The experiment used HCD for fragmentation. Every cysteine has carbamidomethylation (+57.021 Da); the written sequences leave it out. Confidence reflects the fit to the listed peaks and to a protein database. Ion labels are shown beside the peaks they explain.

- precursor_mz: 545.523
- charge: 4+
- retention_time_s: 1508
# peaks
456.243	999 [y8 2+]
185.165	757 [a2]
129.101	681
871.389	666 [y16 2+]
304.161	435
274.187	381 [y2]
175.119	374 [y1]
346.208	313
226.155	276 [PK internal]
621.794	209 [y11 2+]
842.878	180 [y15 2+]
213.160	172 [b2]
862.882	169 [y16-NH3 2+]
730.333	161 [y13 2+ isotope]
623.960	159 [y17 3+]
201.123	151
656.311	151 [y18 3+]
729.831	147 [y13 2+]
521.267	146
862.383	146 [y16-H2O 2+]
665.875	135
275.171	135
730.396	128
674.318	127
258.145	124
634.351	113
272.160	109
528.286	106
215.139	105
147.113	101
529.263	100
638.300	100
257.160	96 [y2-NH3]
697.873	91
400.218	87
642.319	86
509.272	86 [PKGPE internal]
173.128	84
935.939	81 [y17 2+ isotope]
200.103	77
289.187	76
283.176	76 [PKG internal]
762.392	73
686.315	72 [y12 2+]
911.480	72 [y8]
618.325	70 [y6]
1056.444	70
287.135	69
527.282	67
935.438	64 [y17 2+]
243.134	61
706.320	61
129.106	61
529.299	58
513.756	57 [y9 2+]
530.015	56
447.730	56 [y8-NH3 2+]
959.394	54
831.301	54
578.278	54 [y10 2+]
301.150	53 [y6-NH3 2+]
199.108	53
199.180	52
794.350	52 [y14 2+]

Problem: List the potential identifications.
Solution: VLPKGPESESEDHRASGEVR
P(correct): 99%

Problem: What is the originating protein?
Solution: DNA-dependent protein kinase catalytic subunit (PRKDC, P78527), residues 496 to 515.

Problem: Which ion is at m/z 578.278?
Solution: m/z 578.278 corresponds to y10 2+, i.e. the last 10 residues (EDHRASGEVR), charge 2+.

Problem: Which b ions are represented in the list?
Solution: b2.